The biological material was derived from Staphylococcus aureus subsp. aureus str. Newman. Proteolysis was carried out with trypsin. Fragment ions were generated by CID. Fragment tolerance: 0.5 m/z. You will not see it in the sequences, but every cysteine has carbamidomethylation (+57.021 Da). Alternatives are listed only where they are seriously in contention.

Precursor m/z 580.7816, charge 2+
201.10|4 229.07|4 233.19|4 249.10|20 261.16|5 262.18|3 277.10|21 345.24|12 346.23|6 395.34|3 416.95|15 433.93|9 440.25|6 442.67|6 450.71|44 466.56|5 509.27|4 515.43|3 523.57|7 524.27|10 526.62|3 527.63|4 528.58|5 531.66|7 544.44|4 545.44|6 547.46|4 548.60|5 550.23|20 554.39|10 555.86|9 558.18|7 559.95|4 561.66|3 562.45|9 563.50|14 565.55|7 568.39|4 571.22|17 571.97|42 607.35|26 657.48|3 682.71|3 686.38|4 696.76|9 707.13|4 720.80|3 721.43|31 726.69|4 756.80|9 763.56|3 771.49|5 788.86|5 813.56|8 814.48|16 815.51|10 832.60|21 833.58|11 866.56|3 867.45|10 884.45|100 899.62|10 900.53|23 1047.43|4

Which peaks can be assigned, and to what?
550.23 y_4 | 607.35 y_5 +G | 721.43 y_6 +N | 884.45 y_7 +Y | 1047.43 y_8 +Y | 524.27 y_8(2+) | 277.10 b_2 +LY | 440.25 b_3 +Y | 554.39 b_4 +N | 867.45 y_7-17 | 249.10 a_2 | 571.97 p-18(2+)

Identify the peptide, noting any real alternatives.
LYYNGPMFR - 99%